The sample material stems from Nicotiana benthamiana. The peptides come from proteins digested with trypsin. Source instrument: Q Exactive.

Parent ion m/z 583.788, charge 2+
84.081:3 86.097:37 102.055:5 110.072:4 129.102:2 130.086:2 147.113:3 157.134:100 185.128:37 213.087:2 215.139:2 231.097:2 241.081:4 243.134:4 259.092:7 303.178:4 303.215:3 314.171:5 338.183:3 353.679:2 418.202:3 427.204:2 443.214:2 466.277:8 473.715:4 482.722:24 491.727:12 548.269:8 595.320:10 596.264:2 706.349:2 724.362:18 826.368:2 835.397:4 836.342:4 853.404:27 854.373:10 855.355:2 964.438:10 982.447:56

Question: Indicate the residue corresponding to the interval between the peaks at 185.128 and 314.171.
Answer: The difference is 129.043, which corresponds to glutamate (E), residue mass 129.043.

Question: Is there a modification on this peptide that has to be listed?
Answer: None to report.

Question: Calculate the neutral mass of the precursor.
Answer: Applying (m/z − 1.00728) × 2 yields 1165.561 Da.

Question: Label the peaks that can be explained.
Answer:
m/z 157.134: a2
m/z 982.447: y7
m/z 86.097: Imm-L/I
m/z 185.128: b2
m/z 853.404: y6
m/z 482.722: y7-H2O 2+
m/z 724.362: y5
m/z 491.727: y7 2+
m/z 964.438: y7-H2O
m/z 595.320: y4
m/z 466.277: y3
m/z 548.269: y8 2+
m/z 259.092: internal EE
m/z 102.055: Imm-E
m/z 314.171: b3
m/z 241.081: internal EE-H2O
m/z 835.397: y6-H2O
m/z 243.134: internal IE
m/z 418.202: y6-H2O 2+
m/z 303.215: y2
m/z 84.081: Imm-K-NH3
m/z 147.113: y1
m/z 231.097: internal EE-CO
m/z 215.139: internal IE-CO
m/z 427.204: y6 2+
m/z 353.679: y5-H2O 2+
m/z 130.086: y1-NH3
m/z 129.102: y1-H2O
m/z 706.349: y5-H2O
m/z 443.214: b4

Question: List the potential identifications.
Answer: AIEEEEYRK
Confidence in the match: 99%

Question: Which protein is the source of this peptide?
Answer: Ribonuclease Z, chloroplastic (LOC104210754, A0A1U7UZ54, Nicotiana sylvestris), residues 65 to 73; the same sequence is also encoded elsewhere (other genes: 1).